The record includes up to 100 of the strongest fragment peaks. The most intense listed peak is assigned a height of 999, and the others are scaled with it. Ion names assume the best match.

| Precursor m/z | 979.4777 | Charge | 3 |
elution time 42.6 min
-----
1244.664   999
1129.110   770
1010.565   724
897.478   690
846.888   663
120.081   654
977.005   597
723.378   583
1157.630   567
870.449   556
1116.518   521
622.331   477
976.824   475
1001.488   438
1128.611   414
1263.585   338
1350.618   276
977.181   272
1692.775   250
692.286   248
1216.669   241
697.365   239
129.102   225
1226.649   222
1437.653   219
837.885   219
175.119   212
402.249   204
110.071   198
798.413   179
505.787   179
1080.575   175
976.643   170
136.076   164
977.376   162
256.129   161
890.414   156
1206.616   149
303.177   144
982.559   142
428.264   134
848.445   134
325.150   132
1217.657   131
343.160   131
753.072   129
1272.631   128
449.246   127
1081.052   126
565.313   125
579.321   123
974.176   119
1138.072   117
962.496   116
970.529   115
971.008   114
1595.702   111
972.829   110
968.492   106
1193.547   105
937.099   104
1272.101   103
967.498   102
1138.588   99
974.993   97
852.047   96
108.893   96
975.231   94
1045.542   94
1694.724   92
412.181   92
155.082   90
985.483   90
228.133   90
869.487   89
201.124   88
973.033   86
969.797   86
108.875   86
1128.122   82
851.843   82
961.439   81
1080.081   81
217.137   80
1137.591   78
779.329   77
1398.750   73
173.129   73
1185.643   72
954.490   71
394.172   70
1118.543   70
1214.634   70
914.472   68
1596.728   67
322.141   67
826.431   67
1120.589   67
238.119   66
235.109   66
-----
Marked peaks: y1 +R (175.119); y2 +Q (303.177); y3 +V (402.249); y4 +Y (565.313); y5 +G (622.331); y6 +T (723.378); y7 +F (870.449); y8 +M (1001.488); y9 +D (1116.518); y10 +F (1263.585); y11 +S (1350.618); y12 +S (1437.653); y14 +GT (1595.702); y15 +P (1692.775); y15^2+ (846.888); y16^2+ +S (890.414); b2 +SL (201.124); b4 +AR (428.264); b7 +PGD (697.365); b8 +T (798.413); b9 +V (897.478); b9^2+ (449.246); b10 +L (1010.565); b10^2+ (505.787); b11 +F (1157.630); b11^2+ (579.321); b12 +S (1244.664); b14 +PG (1398.750); b19^2+ (968.492); y15-H2O^2+ (837.885); b12-H2O (1226.649); a2 (173.129); a9 (869.487); a12 (1216.669); int PG (155.082); int VQ (228.133); int FS (235.109); int PGT-H2O (238.119); int PGT (256.129); int SSF (322.141); int SPGT (343.160); Imm-F (120.081); Imm-Y (136.076)
Match: SLARPGDTVLFSPGTSSFDMFTGYVQR
Match probability: 99%
PTMs: none
Chemical formula: C131H198N34O41S
Error: -2.1 ppm
Cleavages seen: 22 of 26
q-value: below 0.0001
Order not fixed by the main ion series: S1-L2, A3-R4, P5-D7

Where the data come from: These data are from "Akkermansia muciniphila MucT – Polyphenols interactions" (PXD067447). The sample is from Akkermansia muciniphila ATCC BAA-835. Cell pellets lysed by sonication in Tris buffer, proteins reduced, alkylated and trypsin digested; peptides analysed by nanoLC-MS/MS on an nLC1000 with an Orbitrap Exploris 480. Sample details: strain: MucT (ATCC BAA-835); material: cells; medium: basal medium; treatment: vehicle control; time: 21 h. Enzyme: trypsin. The peptide ions were fragmented by HCD; the mass spectrometer was Orbitrap Exploris 480.